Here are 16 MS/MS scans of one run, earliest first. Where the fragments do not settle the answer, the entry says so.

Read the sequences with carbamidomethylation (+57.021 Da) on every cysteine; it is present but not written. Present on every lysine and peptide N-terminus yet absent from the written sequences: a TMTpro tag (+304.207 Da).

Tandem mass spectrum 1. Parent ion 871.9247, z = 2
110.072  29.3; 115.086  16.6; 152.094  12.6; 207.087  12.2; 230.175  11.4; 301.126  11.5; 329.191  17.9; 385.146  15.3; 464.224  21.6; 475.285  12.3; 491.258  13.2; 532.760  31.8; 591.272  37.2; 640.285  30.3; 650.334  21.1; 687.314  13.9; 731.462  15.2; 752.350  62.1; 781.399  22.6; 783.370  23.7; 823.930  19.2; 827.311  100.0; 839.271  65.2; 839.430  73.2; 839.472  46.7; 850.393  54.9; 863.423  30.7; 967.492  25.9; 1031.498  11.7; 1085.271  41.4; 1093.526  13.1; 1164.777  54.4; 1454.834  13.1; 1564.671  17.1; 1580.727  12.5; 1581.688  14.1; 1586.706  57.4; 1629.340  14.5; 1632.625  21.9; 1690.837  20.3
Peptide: CANVNNSSTTSQR
Confidence: 0.90
Alternative assignments: none close
Ions assigned: 863.423 = b5, 650.334 = b3, 491.258 = y4, 1093.526 = y10

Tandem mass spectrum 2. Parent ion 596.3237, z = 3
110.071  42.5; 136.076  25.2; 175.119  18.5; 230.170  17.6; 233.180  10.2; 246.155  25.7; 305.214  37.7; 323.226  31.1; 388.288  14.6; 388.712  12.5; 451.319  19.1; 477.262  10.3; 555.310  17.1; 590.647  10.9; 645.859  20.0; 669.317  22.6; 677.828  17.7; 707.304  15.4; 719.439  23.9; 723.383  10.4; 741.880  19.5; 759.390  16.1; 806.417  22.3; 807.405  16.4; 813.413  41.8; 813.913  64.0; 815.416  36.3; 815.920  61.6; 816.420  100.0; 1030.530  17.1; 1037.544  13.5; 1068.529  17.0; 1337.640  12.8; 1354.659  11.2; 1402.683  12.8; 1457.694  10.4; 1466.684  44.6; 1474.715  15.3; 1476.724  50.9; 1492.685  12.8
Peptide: GREEYEGPNK
Confidence: 0.90
Alternative assignments: none close
Ions assigned: 305.214 = cleaved tag, 136.076 = imm(Y), 719.439 = y4, 451.319 = y1, 1068.529 = b6, 759.390 = b4-NH3, 388.712 = b4++, 590.647 = precursor-NH3+++

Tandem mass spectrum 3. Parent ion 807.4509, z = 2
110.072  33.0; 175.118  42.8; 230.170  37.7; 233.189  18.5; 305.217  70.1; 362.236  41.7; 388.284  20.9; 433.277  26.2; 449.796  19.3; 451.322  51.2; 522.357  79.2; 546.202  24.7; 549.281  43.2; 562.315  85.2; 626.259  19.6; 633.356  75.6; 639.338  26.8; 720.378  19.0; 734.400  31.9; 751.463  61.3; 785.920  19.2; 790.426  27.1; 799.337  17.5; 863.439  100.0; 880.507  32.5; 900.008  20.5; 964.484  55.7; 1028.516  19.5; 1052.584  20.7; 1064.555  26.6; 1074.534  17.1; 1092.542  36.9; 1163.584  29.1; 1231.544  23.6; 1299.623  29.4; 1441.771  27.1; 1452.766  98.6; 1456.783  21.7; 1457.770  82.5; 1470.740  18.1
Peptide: GAEATETQAK
Confidence: 0.99
Alternative assignments: none close
Ions assigned: 863.439 = b6, 562.315 = b3, 522.357 = y2, 633.356 = b4, 305.217 = cleaved tag, 751.463 = y4, 964.484 = b7, 451.322 = y1, 362.236 = b1, 1092.542 = b8, 880.507 = y5, 734.400 = b5, 1163.584 = b9, 1064.555 = a8, 433.277 = b2, 1052.584 = y7, 1074.534 = b8-H2O

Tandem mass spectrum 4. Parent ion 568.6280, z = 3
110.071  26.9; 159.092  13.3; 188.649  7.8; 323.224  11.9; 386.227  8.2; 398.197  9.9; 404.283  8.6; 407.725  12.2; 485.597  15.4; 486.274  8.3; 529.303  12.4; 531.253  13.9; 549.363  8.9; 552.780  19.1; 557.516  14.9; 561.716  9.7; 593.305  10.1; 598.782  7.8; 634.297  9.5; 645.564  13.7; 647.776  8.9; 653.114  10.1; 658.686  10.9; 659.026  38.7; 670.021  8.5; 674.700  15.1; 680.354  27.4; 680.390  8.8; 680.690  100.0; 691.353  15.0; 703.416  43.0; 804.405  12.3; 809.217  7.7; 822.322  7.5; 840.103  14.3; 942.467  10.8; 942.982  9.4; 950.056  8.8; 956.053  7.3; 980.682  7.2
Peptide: HSLEEGLDMVNR
Confidence: 0.90
Alternative assignments: none close
Ions assigned: 110.071 = imm(H), 529.303 = b2, 804.405 = y7, 593.305 = b8++, 634.297 = y5, 386.227 = b4++

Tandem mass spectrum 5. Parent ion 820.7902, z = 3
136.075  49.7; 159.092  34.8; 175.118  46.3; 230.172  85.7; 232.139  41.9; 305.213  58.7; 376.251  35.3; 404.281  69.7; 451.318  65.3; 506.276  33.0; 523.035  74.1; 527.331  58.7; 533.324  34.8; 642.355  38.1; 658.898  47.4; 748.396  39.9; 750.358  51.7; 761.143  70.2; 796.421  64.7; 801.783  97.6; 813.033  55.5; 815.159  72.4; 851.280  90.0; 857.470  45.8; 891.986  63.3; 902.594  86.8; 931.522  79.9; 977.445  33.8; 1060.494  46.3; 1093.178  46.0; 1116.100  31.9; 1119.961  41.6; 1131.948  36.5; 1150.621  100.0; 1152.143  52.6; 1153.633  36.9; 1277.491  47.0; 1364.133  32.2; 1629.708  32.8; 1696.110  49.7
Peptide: ALEEPANDIKEDAIAPR
Confidence: 0.90
Alternative assignments: none close
Ions assigned: 305.213 = cleaved tag, 527.331 = y5, 658.898 = y9++, 175.118 = y1, 857.470 = y13++, 642.355 = y6, 376.251 = b1

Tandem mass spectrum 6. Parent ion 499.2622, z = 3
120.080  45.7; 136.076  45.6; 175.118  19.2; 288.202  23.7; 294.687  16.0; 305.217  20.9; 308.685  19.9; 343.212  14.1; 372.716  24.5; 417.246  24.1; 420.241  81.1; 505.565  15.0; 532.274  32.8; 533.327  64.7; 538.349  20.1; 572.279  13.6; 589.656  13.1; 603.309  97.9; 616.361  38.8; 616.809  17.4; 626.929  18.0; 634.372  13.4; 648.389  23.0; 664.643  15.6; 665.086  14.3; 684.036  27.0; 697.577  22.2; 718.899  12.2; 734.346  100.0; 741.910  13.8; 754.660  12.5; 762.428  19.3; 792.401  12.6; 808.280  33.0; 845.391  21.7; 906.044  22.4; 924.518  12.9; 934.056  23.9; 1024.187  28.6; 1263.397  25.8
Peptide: DLTQMADELR
Confidence: 0.99
Alternative assignments: none close
Ions assigned: 734.346 = y6, 603.309 = y5, 420.241 = b1, 533.327 = b2, 616.361 = b3-H2O, 532.274 = y4, 417.246 = y3, 288.202 = y2, 845.391 = y7-NH3, 762.428 = b4, 175.118 = y1, 634.372 = b3

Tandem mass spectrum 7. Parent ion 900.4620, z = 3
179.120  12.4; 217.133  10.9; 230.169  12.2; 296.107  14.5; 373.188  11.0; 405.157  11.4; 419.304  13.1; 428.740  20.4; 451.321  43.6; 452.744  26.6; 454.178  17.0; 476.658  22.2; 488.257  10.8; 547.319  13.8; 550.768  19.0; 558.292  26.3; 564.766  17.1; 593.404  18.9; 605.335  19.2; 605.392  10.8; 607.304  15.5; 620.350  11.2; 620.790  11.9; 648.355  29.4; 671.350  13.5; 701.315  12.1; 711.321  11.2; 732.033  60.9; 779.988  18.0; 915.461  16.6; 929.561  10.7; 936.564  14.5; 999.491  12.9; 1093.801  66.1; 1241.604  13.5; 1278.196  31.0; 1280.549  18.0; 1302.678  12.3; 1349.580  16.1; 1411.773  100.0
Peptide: GWGPHCEICPFQGTVAFK
Confidence: 0.90
Alternative assignments: none close
Ions assigned: 451.321 = y1, 605.335 = b3, 564.766 = b7++, 1241.604 = b8, 999.491 = b6, 701.315 = b9++

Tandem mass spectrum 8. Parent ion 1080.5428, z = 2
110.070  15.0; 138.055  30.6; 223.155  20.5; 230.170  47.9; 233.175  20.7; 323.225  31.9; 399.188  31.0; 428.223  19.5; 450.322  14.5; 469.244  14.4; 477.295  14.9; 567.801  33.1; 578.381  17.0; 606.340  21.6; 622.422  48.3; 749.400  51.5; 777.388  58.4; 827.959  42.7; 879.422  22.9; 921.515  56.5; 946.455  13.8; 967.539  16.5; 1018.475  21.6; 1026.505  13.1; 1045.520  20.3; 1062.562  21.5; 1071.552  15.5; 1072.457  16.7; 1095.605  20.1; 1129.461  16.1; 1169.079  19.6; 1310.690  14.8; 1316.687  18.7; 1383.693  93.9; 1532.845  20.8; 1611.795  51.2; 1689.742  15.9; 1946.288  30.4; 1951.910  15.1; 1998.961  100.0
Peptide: EDEVSPYDYVLQVSGR
Confidence: 0.60
Alternative assignments: none close
Ions assigned: 1383.693 = y12, 777.388 = b4, 921.515 = y8, 749.400 = a4, 1611.795 = y14, 1071.552 = precursor-H2O++

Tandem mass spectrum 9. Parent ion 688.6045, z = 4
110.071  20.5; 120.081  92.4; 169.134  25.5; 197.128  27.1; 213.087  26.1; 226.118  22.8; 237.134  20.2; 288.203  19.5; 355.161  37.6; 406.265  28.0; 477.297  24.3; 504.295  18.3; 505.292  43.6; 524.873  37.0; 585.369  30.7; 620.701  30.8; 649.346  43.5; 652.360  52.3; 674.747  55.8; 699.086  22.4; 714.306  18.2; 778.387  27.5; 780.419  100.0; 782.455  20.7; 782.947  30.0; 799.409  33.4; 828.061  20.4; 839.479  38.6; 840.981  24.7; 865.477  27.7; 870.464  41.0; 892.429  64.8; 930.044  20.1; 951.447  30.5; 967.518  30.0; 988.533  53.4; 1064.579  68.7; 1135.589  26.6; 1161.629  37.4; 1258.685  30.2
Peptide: EAFQPQEPDFPPPPPDLEQLR
Confidence: 0.90
Alternative assignments: none close
Ions assigned: 780.419 = b4, 120.081 = imm(F), 1064.579 = y9, 652.360 = b3, 505.292 = b2, 870.464 = y7, 355.161 = int(PQE), 1161.629 = y10, 1258.685 = y11, 967.518 = y8, 406.265 = a1, 477.297 = a2, 288.203 = y2, 714.306 = int(PQEPDF)

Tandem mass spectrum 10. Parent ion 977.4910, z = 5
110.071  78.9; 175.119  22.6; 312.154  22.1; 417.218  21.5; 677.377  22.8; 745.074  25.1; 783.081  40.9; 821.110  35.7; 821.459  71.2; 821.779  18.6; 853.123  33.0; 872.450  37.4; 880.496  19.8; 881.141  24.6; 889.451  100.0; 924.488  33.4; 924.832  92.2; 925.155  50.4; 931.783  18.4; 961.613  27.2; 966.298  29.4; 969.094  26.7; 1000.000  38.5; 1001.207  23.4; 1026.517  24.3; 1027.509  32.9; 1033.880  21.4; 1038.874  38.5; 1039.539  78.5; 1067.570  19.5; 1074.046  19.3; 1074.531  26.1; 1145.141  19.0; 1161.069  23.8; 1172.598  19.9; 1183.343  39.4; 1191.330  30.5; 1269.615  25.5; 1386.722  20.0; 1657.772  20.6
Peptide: TGEKPNGSVEPERELDLPVDLDDISEADLDHPDLFQNR
Confidence: 0.60
Alternative assignments: none close
Ions assigned: 889.451 = y7, 110.071 = imm(H), 783.081 = b16+++, 1038.874 = b23+++, 924.488 = b20+++, 853.123 = b18+++, 1026.517 = y8, 677.377 = y5, 175.119 = y1, 312.154 = int(PVD), 417.218 = y3

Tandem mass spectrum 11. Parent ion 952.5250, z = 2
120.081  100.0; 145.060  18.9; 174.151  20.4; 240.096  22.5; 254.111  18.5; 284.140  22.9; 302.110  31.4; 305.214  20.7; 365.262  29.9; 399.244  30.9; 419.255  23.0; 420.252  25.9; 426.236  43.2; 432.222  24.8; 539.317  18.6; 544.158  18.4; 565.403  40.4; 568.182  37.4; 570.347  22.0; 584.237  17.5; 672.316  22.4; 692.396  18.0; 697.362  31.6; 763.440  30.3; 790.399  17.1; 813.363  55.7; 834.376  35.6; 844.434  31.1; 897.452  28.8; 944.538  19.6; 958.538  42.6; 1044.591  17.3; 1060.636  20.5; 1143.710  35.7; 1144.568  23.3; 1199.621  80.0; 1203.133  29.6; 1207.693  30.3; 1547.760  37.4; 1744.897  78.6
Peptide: NMFFIPSGLAVFTR
Confidence: 0.90
Alternative assignments: none close
Ions assigned: 120.081 = imm(F), 697.362 = b3, 844.434 = b4, 1207.693 = y11, 763.440 = y7, 419.255 = b1, 305.214 = cleaved tag

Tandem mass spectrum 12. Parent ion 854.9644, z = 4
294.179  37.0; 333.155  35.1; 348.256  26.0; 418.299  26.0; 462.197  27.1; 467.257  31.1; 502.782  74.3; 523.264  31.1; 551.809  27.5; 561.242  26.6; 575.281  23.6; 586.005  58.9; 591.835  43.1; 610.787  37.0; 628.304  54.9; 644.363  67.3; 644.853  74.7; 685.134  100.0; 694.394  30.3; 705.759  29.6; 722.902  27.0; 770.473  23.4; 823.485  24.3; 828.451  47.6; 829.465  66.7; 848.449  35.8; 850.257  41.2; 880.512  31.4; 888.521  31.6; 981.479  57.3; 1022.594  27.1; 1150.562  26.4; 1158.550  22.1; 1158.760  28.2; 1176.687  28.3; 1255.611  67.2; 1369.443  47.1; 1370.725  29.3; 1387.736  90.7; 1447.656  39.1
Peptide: YAHLVDVGQVGVNVPIPVPLPM[+15.9949]FSFTGSR
Confidence: 0.60
Alternative assignments: none close
Ions assigned: 1255.611 = y11, 628.304 = y11++, 888.521 = b5, 551.809 = b7++, 1158.550 = y10

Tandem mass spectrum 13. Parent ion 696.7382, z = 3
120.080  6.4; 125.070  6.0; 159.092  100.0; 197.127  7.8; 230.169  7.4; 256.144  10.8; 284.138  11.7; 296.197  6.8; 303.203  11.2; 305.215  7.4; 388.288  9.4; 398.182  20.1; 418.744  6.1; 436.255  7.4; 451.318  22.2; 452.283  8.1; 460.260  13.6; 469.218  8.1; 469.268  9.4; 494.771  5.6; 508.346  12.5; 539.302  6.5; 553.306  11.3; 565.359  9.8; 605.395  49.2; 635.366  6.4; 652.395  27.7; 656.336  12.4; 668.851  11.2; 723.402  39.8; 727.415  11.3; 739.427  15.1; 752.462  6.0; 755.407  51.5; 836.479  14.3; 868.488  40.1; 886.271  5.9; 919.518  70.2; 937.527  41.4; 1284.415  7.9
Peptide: FEAALTWILSSNK
Confidence: 0.99
Alternative assignments: none close
Ions assigned: 159.092 = imm(W), 919.518 = b6-H2O, 937.527 = b6, 723.402 = b4, 652.395 = y3, 451.318 = y1, 739.427 = y4, 836.479 = b5, 565.359 = y2, 452.283 = b1, 305.215 = cleaved tag, 120.080 = imm(F), 635.366 = y3-NH3
Probable second peptide in the scan: MYGVLPWNAFPGK, 3+, precursor 696.72. Ions: 605.395 = y3, 656.336 = b3, 752.462 = y4, 755.407 = b4, 868.488 = b5

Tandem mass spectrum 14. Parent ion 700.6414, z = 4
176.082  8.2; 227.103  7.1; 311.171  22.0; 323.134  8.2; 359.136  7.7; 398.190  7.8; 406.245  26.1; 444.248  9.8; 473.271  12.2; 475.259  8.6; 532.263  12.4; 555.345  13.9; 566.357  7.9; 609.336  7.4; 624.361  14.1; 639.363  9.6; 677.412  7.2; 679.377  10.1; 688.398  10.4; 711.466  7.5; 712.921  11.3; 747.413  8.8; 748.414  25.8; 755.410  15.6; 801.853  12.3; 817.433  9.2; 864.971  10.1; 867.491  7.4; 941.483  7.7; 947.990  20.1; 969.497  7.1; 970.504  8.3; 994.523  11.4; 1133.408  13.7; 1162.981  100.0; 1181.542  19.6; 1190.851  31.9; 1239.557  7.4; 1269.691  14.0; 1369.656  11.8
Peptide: TVQDLTSVVQTLLQQM[+15.9949]QDK
Confidence: 0.60
Alternative assignments: none close
Ions assigned: 748.414 = b4, 817.433 = y11-H2O++, 970.504 = y5 isotope, 566.357 = y2, 867.491 = y12-NH3++, 969.497 = y5

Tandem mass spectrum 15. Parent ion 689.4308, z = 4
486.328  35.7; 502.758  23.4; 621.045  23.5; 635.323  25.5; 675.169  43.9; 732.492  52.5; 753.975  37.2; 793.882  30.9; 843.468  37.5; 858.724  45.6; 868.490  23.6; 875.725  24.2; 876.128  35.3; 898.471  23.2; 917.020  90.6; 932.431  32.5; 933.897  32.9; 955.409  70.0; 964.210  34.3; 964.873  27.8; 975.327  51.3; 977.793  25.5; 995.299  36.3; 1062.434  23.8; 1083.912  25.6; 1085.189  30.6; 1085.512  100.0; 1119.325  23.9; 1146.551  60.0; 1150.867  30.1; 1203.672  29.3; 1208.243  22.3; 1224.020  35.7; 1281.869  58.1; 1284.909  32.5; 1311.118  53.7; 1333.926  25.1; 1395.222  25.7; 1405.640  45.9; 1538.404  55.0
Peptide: ELVLVIGTGISAAVAPQVPALK
Confidence: 0.60
Alternative assignments: none close
Ions assigned: 732.492 = y4

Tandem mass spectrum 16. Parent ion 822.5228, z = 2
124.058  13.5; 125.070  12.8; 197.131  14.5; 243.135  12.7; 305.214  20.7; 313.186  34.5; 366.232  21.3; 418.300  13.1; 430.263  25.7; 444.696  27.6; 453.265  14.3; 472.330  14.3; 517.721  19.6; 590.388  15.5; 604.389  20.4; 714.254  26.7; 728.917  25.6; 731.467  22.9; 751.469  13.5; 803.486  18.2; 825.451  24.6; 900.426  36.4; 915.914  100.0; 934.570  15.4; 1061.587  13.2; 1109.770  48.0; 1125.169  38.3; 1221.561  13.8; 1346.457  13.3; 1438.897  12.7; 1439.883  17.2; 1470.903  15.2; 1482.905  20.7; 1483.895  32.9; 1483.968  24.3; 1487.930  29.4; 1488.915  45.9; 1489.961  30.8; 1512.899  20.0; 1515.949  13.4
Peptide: LEALQVLTLLAR
Confidence: 0.90
Alternative assignments: none close
Ions assigned: 731.467 = b4, 305.214 = cleaved tag, 590.388 = a3, 472.330 = y4, 418.300 = b1

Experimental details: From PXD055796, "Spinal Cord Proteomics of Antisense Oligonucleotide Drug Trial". This one is from Homo sapiens. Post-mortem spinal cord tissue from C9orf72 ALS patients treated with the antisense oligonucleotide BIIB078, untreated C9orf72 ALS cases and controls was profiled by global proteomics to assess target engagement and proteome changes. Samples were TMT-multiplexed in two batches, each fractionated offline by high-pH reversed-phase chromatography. Enzymatic digestion was performed using trypsin. Note that the data were acquired on Orbitrap Astral with HCD fragmentation.